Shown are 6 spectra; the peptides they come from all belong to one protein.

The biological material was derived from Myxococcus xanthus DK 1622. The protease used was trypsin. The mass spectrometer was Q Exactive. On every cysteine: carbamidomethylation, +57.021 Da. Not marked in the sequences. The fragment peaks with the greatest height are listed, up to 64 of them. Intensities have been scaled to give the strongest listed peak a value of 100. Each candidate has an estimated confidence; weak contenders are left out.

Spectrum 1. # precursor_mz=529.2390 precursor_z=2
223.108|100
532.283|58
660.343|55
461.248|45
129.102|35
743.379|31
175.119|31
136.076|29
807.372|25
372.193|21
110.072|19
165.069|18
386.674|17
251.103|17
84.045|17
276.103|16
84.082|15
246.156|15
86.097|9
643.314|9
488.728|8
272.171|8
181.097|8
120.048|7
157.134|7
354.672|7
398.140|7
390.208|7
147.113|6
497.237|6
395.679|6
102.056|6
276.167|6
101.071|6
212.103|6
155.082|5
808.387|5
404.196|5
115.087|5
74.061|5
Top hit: SYM(+15.99)QAANTR
How sure: 99%
Matched peaks:
mz,ion
74.061,immonium T
84.045,immonium Q-NH3
101.071,immonium Q
136.076,immonium Y
175.119,y1
223.108,a2
251.103,b2
276.103,int M(+15.99)Q
276.167,y2
372.193,y7-CH4SO^2
390.208,y3
395.679,y7-NH3^2
398.140,b3
404.196,y7^2
461.248,y4
497.237,parent-CH4SO^2
532.283,y5
643.314,y6-NH3
660.343,y6
743.379,y7-CH4SO
807.372,y7

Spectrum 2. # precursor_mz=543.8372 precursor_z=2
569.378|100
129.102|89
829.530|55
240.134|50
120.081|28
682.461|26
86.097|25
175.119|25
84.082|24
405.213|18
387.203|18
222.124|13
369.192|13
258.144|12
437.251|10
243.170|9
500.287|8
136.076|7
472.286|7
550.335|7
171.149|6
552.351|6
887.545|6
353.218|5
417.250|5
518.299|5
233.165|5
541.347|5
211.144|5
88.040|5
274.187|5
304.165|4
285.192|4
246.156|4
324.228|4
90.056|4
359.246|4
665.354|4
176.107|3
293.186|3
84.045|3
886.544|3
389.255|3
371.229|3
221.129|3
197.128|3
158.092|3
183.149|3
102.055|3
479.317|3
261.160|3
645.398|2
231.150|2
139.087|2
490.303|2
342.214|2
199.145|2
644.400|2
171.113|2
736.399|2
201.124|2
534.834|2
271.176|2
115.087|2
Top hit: EKFLPLLAR
How sure: 99%
Matched peaks:
mz,ion
84.045,immonium E-H2O
84.082,immonium K-NH3
86.097,immonium L/I
102.055,a1
120.081,immonium F
158.092,y1-NH3
175.119,y1
183.149,int LP-CO
211.144,int LP
233.165,int FL-CO
240.134,b2-H2O
246.156,y2
258.144,b2
261.160,int FL
285.192,y5^2
324.228,int LPL
342.214,y3-NH3
387.203,b3-H2O
389.255,int KFL
405.213,b3
479.317,y8^2
490.303,a4
500.287,b4-H2O
518.299,b4
534.834,parent-H2O^2
552.351,y5-NH3
569.378,y5
682.461,y6
829.530,y7

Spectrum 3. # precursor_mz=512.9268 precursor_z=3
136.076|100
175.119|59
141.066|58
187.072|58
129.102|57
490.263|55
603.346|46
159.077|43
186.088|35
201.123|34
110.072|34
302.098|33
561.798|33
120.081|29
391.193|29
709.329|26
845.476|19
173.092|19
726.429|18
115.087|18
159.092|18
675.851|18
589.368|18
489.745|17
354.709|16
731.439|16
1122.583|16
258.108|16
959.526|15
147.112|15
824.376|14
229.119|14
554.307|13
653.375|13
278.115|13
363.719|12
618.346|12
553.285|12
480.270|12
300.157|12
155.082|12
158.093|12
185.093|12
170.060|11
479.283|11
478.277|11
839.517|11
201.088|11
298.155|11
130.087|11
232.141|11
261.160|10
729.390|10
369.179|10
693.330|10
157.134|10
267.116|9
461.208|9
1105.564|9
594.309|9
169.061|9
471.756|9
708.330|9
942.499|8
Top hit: ADDIYNNKIVSER
How sure: 99%
Matched peaks:
mz,ion
136.076,immonium Y
158.093,y1-NH3
159.077,a2
169.061,b2-H2O
175.119,y1
187.072,b2
201.123,int DI-CO
229.119,int DI
278.115,int YN
302.098,b3
391.193,y3
471.756,y8-NH3^2
480.270,y8^2
490.263,y4
553.285,y9-NH3^2
561.798,y9^2
603.346,y5
618.346,y10^2
675.851,y11^2
731.439,y6
845.476,y7
942.499,y8-NH3
959.526,y8
1105.564,y9-NH3
1122.583,y9

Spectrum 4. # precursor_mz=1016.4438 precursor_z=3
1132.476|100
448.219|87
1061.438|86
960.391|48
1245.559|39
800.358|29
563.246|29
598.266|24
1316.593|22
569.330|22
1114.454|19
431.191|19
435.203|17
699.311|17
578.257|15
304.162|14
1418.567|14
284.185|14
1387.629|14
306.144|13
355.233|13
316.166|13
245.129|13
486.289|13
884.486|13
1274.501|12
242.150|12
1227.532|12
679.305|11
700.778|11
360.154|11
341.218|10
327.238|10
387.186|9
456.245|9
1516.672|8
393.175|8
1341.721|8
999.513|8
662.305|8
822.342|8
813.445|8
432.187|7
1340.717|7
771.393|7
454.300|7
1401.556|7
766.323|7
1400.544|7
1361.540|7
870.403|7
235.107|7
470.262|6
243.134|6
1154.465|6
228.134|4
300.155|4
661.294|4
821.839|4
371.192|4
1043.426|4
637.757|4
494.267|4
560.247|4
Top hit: SAFSGQTGTCNYSGLEAALATCTTYMER
How sure: 99%
Matched peaks:
mz,ion
235.107,int FS
243.134,int LE
300.155,int GLE
304.162,y2
306.144,b3
371.192,int GLEA
387.186,int SGLE
393.175,b4
432.187,b5-H2O
435.203,y3
560.247,b6-H2O
578.257,b6
598.266,y4
661.294,b7-H2O
679.305,b7
699.311,y5
800.358,y6
960.391,y7
1043.426,y8-H2O
1061.438,y8
1114.454,y9-H2O
1132.476,y9
1245.559,y10
1274.501,b12
1316.593,y11
1361.540,b13
1387.629,y12
1400.544,b14-H2O
1401.556,b14-H2O iso1
1418.567,b14
1516.672,y13

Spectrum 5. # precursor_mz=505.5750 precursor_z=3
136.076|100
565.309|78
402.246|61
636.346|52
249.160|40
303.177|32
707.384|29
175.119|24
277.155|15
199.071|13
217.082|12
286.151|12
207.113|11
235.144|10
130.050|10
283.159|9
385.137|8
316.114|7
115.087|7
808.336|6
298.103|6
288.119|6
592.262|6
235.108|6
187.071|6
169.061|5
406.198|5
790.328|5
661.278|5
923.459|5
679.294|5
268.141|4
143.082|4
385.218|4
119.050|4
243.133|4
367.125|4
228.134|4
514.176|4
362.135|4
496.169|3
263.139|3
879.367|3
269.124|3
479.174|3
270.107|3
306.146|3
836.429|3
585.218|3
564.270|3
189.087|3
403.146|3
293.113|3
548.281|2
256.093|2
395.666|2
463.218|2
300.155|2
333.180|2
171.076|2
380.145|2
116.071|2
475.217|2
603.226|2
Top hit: YIEGESEAAYVQR
How sure: 99%
Matched peaks:
mz,ion
115.087,int AA-CO
136.076,immonium Y
143.082,int AA
169.061,int EG-H2O
175.119,y1
187.071,int EG
189.087,int ES-CO
199.071,int ES-H2O
207.113,int AY-CO
217.082,int ES
228.134,int VQ
235.108,int AY
235.144,int YV-CO
243.133,int IE
249.160,a2
263.139,int YV
270.107,int SEA-H2O
277.155,b2
283.159,y4^2
286.151,y2-NH3
288.119,int SEA
298.103,int EGE-H2O
300.155,int IEG
303.177,y2
306.146,int AAY
316.114,int EGE
385.218,y3-NH3
402.246,y3
403.146,int EGES
406.198,b3
463.218,b4
548.281,y4-NH3
564.270,a5
565.309,y4
592.262,b5
636.346,y5
661.278,b6-H2O
679.294,b6
707.384,y6
790.328,b7-H2O
808.336,b7
836.429,y7
879.367,b8
923.459,y8

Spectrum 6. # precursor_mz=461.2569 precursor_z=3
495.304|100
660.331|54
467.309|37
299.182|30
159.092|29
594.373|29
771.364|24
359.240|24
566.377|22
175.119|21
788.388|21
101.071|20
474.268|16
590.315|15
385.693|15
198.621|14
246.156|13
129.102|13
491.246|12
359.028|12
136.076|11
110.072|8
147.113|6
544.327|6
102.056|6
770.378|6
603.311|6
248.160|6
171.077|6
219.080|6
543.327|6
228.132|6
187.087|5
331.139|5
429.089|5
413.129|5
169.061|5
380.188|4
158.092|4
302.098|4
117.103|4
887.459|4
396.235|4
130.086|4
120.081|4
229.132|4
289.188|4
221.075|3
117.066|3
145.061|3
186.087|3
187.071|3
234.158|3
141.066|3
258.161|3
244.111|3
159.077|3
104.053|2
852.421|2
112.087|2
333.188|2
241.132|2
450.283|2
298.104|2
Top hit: RAAPVVQGEDLAR
How sure: 99%
Matched peaks:
mz,ion
101.071,immonium Q
102.056,immonium E
112.087,immonium R-NH3
158.092,y1-NH3
159.077,int GE-CO
169.061,int GE-H2O
175.119,y1
186.087,int QG
187.071,int GE
198.621,b4^2
228.132,int VQ
229.132,y2-NH3
246.156,y2
299.182,b3
302.098,int GED
359.240,y3
385.693,y7-H2O^2
396.235,b4
467.309,a5
474.268,y4
495.304,b5
566.377,a6
594.373,b6
603.311,y5
660.331,y6
770.378,y7-H2O
771.364,y7-NH3
788.388,y7
887.459,y8
Probable co-eluting peptide: SGWVSDAAK/2 at m/z 460.73, with b2 145.061, y1 147.113, y3 289.188, b3 331.139, y5 491.246, y6 590.315

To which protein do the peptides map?
SGNH/GDSL hydrolase family protein (MXAN_0133, Q1DG08).

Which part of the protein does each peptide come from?
RAAPVVQGEDLAR (70-82), ADDIYNNKIVSER (100-112), SYMQAANTR (113-121), SAFSGQTGTCNYSGLEAALATCTTYMER (137-164), EKFLPLLAR (211-219), YIEGESEAAYVQR (262-274).

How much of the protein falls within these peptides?
Of 350 residues, they cover 85 (24%).